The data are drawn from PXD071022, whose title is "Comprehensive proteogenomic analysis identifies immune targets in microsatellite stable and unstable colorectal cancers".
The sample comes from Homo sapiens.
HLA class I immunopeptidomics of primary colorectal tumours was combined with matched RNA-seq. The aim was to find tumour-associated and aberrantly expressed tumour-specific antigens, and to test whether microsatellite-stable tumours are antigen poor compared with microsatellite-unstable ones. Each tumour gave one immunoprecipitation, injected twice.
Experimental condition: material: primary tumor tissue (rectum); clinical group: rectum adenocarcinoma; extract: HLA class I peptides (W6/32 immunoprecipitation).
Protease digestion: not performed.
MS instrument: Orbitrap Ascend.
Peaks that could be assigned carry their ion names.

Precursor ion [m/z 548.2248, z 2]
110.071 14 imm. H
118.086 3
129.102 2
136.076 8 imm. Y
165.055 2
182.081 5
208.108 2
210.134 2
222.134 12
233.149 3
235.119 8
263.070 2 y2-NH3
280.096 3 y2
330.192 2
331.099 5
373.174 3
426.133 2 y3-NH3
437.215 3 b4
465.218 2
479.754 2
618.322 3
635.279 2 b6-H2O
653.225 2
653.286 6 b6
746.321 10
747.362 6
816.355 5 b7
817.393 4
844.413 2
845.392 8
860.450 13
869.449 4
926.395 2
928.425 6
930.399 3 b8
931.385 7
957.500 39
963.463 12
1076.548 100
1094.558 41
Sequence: HADLSEYNM[Oxidation]
Reliability: 0.90
Modifications: oxidation on M9
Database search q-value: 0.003
Protein match: Serine/threonine-protein kinase RIO3 (RIOK3, O14730)
Position in protein: 404-412
Protein's organism: Homo sapiens
Neutral mass: 1094.435 Da
Order not shown by the fragments: H1-L4, S5-E6